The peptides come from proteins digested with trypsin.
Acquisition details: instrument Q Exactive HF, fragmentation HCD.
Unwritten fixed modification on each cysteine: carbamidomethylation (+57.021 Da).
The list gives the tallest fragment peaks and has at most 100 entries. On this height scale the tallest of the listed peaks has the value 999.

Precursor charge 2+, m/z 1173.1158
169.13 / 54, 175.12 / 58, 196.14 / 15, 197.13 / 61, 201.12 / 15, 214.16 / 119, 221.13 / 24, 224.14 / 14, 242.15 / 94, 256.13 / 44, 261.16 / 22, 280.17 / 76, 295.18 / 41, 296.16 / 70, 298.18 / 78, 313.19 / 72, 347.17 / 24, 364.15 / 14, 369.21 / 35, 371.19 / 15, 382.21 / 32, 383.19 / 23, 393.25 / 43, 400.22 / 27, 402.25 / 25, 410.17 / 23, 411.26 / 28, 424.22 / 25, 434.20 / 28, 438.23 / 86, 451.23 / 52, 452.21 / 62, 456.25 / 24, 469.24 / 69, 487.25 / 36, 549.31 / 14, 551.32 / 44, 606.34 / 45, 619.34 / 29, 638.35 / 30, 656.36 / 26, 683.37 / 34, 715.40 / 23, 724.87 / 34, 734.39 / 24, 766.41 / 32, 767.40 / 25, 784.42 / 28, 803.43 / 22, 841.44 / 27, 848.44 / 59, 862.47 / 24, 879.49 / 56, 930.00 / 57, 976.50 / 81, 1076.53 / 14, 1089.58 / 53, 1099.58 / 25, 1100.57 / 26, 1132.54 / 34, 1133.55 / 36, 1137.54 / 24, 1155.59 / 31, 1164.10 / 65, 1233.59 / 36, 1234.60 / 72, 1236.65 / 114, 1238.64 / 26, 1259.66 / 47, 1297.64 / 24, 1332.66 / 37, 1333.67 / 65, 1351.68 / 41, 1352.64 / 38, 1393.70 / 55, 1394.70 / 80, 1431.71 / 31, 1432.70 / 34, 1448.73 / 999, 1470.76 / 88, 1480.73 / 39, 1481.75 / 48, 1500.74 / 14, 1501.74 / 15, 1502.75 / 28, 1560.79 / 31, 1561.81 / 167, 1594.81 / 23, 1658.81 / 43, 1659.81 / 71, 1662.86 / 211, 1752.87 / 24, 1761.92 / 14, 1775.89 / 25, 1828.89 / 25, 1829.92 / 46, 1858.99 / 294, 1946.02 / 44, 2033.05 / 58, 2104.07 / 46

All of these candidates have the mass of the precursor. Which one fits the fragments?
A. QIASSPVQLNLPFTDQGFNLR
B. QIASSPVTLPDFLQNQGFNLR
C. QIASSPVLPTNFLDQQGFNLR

Select B (QIASSPVTLPDFLQNQGFNLR). b and y ions matched: 17 for A, 25 for B and 18 for C.

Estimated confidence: 99%
Assigned peaks: {"169.13": "internal-PV-CO", "175.12": "y1", "197.13": "internal-PV", "201.12": "internal-VT", "214.16": "a2", "224.14": "b2-H2O", "242.15": "b2", "261.16": "internal-FL", "280.17": "internal-PVT-H2O", "295.18": "b3-H2O", "296.16": "b3-NH3", "298.18": "internal-PVT", "313.19": "b3", "371.19": "internal-SSPV", "382.21": "b4-H2O", "383.19": "b4-NH3", "400.22": "b4", "402.25": "y3", "411.26": "internal-PVTL", "469.24": "b5-H2O", "487.25": "b5", "606.34": "y5", "683.37": "b7", "724.87": "y12++", "734.39": "y6", "766.41": "b8-H2O", "784.42": "b8", "848.44": "y7", "879.49": "b9-H2O", "930.00": "y16++", "976.50": "y8", "1089.58": "y9", "1100.57": "y20-NH3++", "1164.10": "prec-H2O++", "1236.65": "y10", "1238.64": "b12-H2O", "1333.67": "y11-H2O", "1351.68": "y11", "1431.71": "y12-NH3", "1432.70": "y12-NH3 13C", "1448.73": "y12", "1561.81": "y13", "1594.81": "b15-NH3", "1662.86": "y14", "1761.92": "y15", "1858.99": "y16", "1946.02": "y17", "2033.05": "y18", "2104.07": "y19"}